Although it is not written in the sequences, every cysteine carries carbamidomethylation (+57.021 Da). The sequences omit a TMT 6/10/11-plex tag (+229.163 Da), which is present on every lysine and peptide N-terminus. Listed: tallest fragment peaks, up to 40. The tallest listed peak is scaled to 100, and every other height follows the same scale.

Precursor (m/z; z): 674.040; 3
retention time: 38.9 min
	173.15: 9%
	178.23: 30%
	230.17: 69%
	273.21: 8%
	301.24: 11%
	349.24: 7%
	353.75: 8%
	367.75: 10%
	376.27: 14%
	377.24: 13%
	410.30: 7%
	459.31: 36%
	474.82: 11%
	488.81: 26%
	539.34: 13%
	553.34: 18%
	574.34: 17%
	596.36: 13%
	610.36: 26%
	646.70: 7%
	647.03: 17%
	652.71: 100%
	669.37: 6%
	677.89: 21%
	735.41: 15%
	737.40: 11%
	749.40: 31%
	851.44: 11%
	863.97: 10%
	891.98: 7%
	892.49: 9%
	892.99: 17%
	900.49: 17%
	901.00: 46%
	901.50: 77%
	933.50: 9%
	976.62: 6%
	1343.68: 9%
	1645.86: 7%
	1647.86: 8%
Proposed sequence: FKLEENYDM[+15.9949]K
Assignment confidence: confident, 99%
Molecular formula: C83[13C]12H149N16[15N]3O26S; Calculated mass: 2019.0955 Da; Intensity explained: 50%; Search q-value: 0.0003; From protein: Serpin B6 (Serpinb6a, A0ABK0LM84); Position in protein: 340-349; Protein's organism: Rattus norvegicus; Neutral mass: 2019.098 Da; Order not fixed by the main ion series: L3-E4, Y7-D8
Peak annotations: 230.17 is tag ion; 349.24 is a1; 367.75 is b2 2+; 376.27 is y1; 377.24 is b1; 459.31 is y2-CH4SO; 488.81 is b4 2+; 553.34 is b5 2+; 574.34 is y3-CH4SO; 610.36 is b6 2+; 652.71 is precursor-CH4SO 3+; 737.40 is y4-CH4SO; 749.40 is b8 2+; 851.44 is y5-CH4SO; 976.62 is b4

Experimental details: Organism of origin: Rattus norvegicus. The protease here was trypsin. Fragment spectra were generated by HCD and measured on Q Exactive.